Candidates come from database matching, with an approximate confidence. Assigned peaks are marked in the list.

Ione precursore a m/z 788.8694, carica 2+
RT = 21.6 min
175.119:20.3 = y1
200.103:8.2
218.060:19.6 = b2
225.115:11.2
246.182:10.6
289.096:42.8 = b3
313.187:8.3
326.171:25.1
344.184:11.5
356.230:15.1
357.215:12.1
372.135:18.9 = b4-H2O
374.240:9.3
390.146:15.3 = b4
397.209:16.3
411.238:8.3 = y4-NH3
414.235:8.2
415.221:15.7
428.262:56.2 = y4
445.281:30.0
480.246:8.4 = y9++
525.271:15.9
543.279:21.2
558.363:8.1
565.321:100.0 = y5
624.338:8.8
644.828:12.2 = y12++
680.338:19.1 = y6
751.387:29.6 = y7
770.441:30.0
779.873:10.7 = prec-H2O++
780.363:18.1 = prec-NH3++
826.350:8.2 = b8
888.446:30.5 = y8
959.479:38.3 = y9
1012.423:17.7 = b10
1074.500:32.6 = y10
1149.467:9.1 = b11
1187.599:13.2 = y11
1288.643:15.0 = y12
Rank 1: C[Carbamidomethyl]GATLDAHADHPGVR (confident, 99%)
PTMs: carbamidomethylation on C1
Formula: C64H101N23O22S
Precursor error: +1.9 ppm
Cleavages seen: 11 of 14
Protein's organism: Streptomyces peucetius
Precursor neutral mass: 1575.724 Da
Residues whose order the peaks leave open: C1-G2, P12-V14

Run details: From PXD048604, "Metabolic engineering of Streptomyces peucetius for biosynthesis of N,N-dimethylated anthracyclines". Source species: Streptomyces peucetius subsp. caesius. Digest: trypsin. Instrument = Q Exactive HF; fragmentation = HCD.